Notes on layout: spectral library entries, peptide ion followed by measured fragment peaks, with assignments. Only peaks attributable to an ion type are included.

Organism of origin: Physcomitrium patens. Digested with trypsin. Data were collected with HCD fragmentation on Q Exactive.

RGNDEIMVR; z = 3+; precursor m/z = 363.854
102.055 36 imm. E
104.053 14 imm. M
157.110 11 y1-H2O
175.119 96 y1
203.120 36 y3^2+
257.160 20 y2-NH3
274.187 31 y2
328.173 12 b3
405.227 100 y3
443.199 90 b4
518.313 41 y4
544.247 19 a5
572.244 68 b5
Estimated confidence: firm

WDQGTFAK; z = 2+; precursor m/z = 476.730
101.071 5 imm. Q
120.081 33 imm. F
129.102 21 y1-H2O
130.086 16 y1-NH3
147.113 24 y1
159.091 100 imm. W
218.150 23 y2
274.119 5 a2
302.113 7 b2
365.218 14 y3
448.259 10 y4-H2O
466.264 4 y4
468.217 15 precursor-NH3^2+
523.287 21 y5
633.339 4 y6-H2O
634.316 20 y6-NH3
651.344 17 y6
749.346 4 y7-NH3
766.375 37 y7
Estimated confidence: firm

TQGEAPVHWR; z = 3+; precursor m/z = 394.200
101.071 13 imm. Q
102.055 14 imm. E
110.071 31 imm. H
175.120 100 y1
202.118 9 a2
212.102 8 b2-H2O
213.086 9 b2-NH3
230.113 24 b2
249.632 42 y3^2+
258.108 9 GEA internal
347.692 97 y5^2+
361.198 44 y2
383.212 45 y6^2+
438.725 11 y7-H2O^2+
476.243 15 y8^2+
498.257 72 y3
566.257 67 b6-H2O
597.327 29 y4
694.379 78 y5
765.414 16 y6
Estimated confidence: firm

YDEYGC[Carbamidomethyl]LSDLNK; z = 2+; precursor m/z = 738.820
102.056 7 imm. E
129.102 17 y1-H2O
133.043 8 imm. C(cam)
136.076 100 imm. Y
147.112 10 y1
245.076 16 DE internal
251.101 35 a2
261.155 18 y2
279.097 65 b2
374.243 9 y3
408.139 38 b3
489.265 12 y4
576.298 27 y5
689.386 9 y6
906.431 40 y8
1069.488 25 y9
1198.538 14 y10
Estimated confidence: firm

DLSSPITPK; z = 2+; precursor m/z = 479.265
129.102 9 y1-H2O
130.086 4 y1-NH3
147.113 9 y1
201.123 100 a2
229.118 18 b2
244.165 29 y2
278.178 7 y5^2+
298.136 7 b3-H2O
312.191 8 PIT internal
345.211 11 y3
555.348 15 y5
642.386 7 y6
729.414 29 y7
Estimated confidence: firm